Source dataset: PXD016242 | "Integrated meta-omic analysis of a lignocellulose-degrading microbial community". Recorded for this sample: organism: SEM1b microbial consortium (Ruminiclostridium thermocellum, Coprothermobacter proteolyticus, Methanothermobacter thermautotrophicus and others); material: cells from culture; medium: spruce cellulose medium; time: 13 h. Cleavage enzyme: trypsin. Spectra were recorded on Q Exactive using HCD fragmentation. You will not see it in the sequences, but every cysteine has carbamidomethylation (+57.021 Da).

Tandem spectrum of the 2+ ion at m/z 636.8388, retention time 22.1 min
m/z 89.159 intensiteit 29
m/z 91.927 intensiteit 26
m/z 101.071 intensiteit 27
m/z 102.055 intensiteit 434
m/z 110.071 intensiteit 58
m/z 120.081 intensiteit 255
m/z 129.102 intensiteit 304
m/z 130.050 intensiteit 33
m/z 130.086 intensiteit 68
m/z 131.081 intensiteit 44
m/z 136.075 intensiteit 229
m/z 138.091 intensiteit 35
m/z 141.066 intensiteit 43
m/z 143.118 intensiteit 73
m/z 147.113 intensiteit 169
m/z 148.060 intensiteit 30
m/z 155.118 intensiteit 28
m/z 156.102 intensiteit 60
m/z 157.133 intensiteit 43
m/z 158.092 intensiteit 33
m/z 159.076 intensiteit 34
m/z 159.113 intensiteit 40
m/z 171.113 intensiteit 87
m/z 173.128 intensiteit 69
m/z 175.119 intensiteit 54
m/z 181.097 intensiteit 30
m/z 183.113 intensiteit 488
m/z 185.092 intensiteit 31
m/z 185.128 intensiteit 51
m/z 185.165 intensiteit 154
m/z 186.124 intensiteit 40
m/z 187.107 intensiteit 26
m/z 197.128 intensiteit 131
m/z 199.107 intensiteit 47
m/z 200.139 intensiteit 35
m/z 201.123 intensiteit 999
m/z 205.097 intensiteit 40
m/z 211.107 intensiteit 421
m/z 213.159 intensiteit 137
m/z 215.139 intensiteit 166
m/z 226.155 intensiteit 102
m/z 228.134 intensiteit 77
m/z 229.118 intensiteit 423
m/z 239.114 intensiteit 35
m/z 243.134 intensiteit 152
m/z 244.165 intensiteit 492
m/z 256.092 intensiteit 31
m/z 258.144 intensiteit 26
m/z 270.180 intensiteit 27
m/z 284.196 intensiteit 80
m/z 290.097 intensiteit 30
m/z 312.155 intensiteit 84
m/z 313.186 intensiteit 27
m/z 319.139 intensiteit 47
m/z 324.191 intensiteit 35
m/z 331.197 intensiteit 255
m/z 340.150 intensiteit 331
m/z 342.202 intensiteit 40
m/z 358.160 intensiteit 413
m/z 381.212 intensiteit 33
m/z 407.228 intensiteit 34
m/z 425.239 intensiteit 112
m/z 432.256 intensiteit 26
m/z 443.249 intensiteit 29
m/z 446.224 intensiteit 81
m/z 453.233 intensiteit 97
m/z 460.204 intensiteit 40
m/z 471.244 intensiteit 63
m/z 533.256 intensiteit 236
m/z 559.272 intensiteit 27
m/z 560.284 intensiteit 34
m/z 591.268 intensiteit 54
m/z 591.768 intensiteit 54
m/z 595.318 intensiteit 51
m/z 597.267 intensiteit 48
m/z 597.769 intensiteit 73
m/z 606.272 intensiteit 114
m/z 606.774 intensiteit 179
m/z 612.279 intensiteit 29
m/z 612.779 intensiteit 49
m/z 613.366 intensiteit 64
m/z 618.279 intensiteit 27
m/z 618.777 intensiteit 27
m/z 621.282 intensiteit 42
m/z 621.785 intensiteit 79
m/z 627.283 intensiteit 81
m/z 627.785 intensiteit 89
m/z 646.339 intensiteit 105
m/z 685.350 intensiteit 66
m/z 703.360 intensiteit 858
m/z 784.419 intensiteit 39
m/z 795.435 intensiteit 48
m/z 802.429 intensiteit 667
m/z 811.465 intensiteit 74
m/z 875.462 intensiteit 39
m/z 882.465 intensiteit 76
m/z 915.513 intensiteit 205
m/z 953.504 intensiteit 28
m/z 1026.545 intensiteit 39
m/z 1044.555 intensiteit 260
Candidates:
  EVEIVGLSDSPK, probability 99%
Theoretical neutral mass: 1271.6609 Da | Bond coverage: 10 of 11 | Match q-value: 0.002 | Protein's organism: Acetivibrio thermocellus | Measured neutral mass: 1271.663 Da | Cleavage: one end was not made by the enzyme | Order not fixed by the main ion series: E1-V2
Assigned peaks: 147.113 is y1 +K, 244.165 is y2 +P, 331.197 is y3 +S, 446.224 is y4 +D, 533.256 is y5 +S, 646.339 is y6 +L, 703.360 is y7 +G, 802.429 is y8 +V, 915.513 is y9 +I, 1044.555 is y10 +E, 229.118 is b2 +EV, 358.160 is b3 +E, 471.244 is b4 +I, 129.102 is y1-18, 130.086 is y1-17, 226.155 is y2-18, 313.186 is y3-18, 685.350 is y7-18, 784.419 is y8-18, 1026.545 is y10-18, 211.107 is b2-18, 340.150 is b3-18, 453.233 is b4-18, 102.055 is a1, 201.123 is a2, 443.249 is a4, 143.118 is int. GL-28, 171.113 is int. GL, 185.092 is int. SP, 185.165 is int. IV-28, 213.159 is int. IV, 215.139 is int. EI-28, 243.134 is int. EI, 258.144 is int. GLS, 270.180 is int. IVG, 290.097 is int. SDS, 324.191 is int. VEI-18, 342.202 is int. VEI